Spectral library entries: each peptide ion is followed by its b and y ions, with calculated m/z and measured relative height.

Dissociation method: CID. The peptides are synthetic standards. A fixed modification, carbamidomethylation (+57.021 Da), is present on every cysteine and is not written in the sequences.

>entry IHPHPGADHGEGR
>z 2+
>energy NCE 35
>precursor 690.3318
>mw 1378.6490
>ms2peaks
mz=232.140 abundance=2 ann=y2
mz=251.150 abundance=10 ann=b2
mz=355.690 abundance=3 ann=b7²⁺
mz=485.262 abundance=8 ann=b4
mz=555.263 abundance=28 ann=y5
mz=565.260 abundance=100 ann=y11²⁺
mz=582.315 abundance=2 ann=b5
mz=633.790 abundance=8 ann=y12²⁺
mz=741.327 abundance=1 ann=y7
mz=798.349 abundance=1 ann=y8
mz=825.400 abundance=25 ann=b8
mz=895.402 abundance=50 ann=y9
mz=1032.461 abundance=4 ann=y10
mz=1129.513 abundance=65 ann=y11
mz=1148.523 abundance=6 ann=b11
mz=1266.572 abundance=1 ann=y12

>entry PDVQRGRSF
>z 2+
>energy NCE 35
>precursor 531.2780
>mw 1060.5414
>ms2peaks
mz=213.087 abundance=2 ann=b2
mz=375.704 abundance=1 ann=y6²⁺
mz=405.222 abundance=7 ann=b7²⁺
mz=409.219 abundance=1 ann=y3
mz=425.238 abundance=100 ann=y7²⁺
mz=440.214 abundance=4 ann=b4
mz=448.738 abundance=5 ann=b8²⁺
mz=466.241 abundance=6 ann=y4
mz=482.752 abundance=2 ann=y8²⁺
mz=596.315 abundance=1 ann=b5

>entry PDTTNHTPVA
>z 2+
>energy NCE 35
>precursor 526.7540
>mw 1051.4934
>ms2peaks
mz=189.123 abundance=1 ann=y2
mz=213.087 abundance=7 ann=b2
mz=286.176 abundance=17 ann=y3
mz=314.135 abundance=4 ann=b3
mz=384.170 abundance=4 ann=b7²⁺
mz=387.224 abundance=5 ann=y4
mz=432.696 abundance=7 ann=b8²⁺
mz=478.228 abundance=2 ann=y9²⁺
mz=482.230 abundance=100 ann=b9²⁺
mz=638.326 abundance=2 ann=y6
mz=666.284 abundance=6 ann=b6
mz=739.373 abundance=2 ann=y7
mz=767.332 abundance=23 ann=b7
mz=840.421 abundance=10 ann=y8
mz=955.448 abundance=2 ann=y9

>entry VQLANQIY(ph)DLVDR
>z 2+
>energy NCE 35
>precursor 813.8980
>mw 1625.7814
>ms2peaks
mz=228.134 abundance=1 ann=b2
mz=290.146 abundance=13 ann=y2
mz=341.218 abundance=25 ann=b3
mz=389.214 abundance=14 ann=y3
mz=412.255 abundance=12 ann=b4
mz=430.681 abundance=1 ann=y6²⁺
mz=502.298 abundance=16 ann=y4
mz=526.298 abundance=10 ann=b5
mz=551.252 abundance=2 ann=y8²⁺
mz=608.274 abundance=11 ann=y9²⁺
mz=617.325 abundance=24 ann=y5
mz=643.792 abundance=3 ann=y10²⁺
mz=654.357 abundance=13 ann=b6
mz=700.334 abundance=100 ann=y11²⁺
mz=764.364 abundance=39 ann=y12²⁺
mz=767.441 abundance=22 ann=b7
mz=860.355 abundance=84 ann=y6
mz=973.439 abundance=69 ann=y7
mz=1010.471 abundance=12 ann=b8
mz=1101.498 abundance=8 ann=y8
mz=1125.498 abundance=11 ann=b9
mz=1215.541 abundance=99 ann=y9
mz=1238.582 abundance=12 ann=b10
mz=1286.578 abundance=70 ann=y10
mz=1337.650 abundance=15 ann=b11
mz=1399.662 abundance=54 ann=y11
mz=1452.677 abundance=10 ann=b12

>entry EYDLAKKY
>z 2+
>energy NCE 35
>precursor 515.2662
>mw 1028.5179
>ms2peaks
mz=182.081 abundance=40 ann=y1
mz=310.176 abundance=60 ann=y2
mz=311.700 abundance=60 ann=y5²⁺
mz=369.213 abundance=40 ann=y6²⁺
mz=424.729 abundance=60 ann=b7²⁺
mz=438.271 abundance=40 ann=y3
mz=450.745 abundance=100 ann=y7²⁺
mz=509.308 abundance=40 ann=y4
mz=622.392 abundance=60 ann=y5
mz=737.419 abundance=100 ann=y6
mz=848.451 abundance=80 ann=b7

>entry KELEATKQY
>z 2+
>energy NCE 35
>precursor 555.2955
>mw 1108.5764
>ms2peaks
mz=182.081 abundance=4 ann=y1
mz=258.145 abundance=8 ann=b2
mz=310.140 abundance=14 ann=y2
mz=371.229 abundance=8 ann=b3
mz=400.729 abundance=3 ann=b7²⁺
mz=438.235 abundance=18 ann=y3
mz=464.759 abundance=50 ann=b8²⁺
mz=491.248 abundance=2 ann=y8²⁺
mz=500.271 abundance=11 ann=b4
mz=539.282 abundance=15 ann=y4
mz=571.309 abundance=10 ann=b5
mz=610.320 abundance=21 ann=y5
mz=672.356 abundance=25 ann=b6
mz=739.362 abundance=15 ann=y6
mz=800.451 abundance=100 ann=b7
mz=852.446 abundance=35 ann=y7
mz=928.510 abundance=3 ann=b8
mz=981.489 abundance=29 ann=y8

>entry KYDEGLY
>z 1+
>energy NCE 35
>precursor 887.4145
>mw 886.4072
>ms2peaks
mz=292.166 abundance=3 ann=b2
mz=295.165 abundance=2 ann=y2
mz=407.193 abundance=18 ann=b3
mz=536.235 abundance=16 ann=b4
mz=593.257 abundance=4 ann=b5
mz=596.256 abundance=2 ann=y5
mz=706.341 abundance=100 ann=b6
mz=759.320 abundance=7 ann=y6

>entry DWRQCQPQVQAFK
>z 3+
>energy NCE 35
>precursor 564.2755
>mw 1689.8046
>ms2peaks
mz=229.611 abundance=2 ann=b3²⁺
mz=293.640 abundance=1 ann=b4²⁺
mz=294.181 abundance=3 ann=y2
mz=296.676 abundance=1 ann=y5²⁺
mz=302.114 abundance=12 ann=b2
mz=365.218 abundance=7 ann=y3
mz=373.656 abundance=10 ann=b5²⁺
mz=409.232 abundance=76 ann=y7²⁺
mz=437.685 abundance=72 ann=b6²⁺
mz=458.215 abundance=6 ann=b3
mz=473.261 abundance=3 ann=y8²⁺
mz=486.211 abundance=8 ann=b7²⁺
mz=493.277 abundance=11 ann=y4
mz=550.241 abundance=11 ann=b8²⁺
mz=553.277 abundance=16 ann=y9²⁺
mz=586.273 abundance=9 ann=b4
mz=592.345 abundance=17 ann=y5
mz=599.775 abundance=11 ann=b9²⁺
mz=617.306 abundance=4 ann=y10²⁺
mz=663.804 abundance=7 ann=b10²⁺
mz=695.356 abundance=37 ann=y11²⁺
mz=699.323 abundance=11 ann=b11²⁺
mz=720.404 abundance=7 ann=y6
mz=746.304 abundance=9 ann=b5
mz=772.857 abundance=9 ann=b12²⁺
mz=788.396 abundance=1 ann=y12²⁺
mz=817.457 abundance=100 ann=y7
mz=874.362 abundance=28 ann=b6
mz=945.515 abundance=3 ann=y8

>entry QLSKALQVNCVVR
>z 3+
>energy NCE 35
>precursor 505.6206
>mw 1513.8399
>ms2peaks
mz=175.119 abundance=8 ann=y1
mz=274.187 abundance=17 ann=y2
mz=324.168 abundance=25 ann=y5²⁺
mz=373.256 abundance=42 ann=y3
mz=437.732 abundance=17 ann=y7²⁺
mz=491.788 abundance=17 ann=b9²⁺
mz=494.274 abundance=100 ann=y8²⁺
mz=533.286 abundance=33 ann=y4
mz=637.356 abundance=50 ann=y11²⁺
mz=647.329 abundance=67 ann=y5
mz=746.398 abundance=33 ann=y6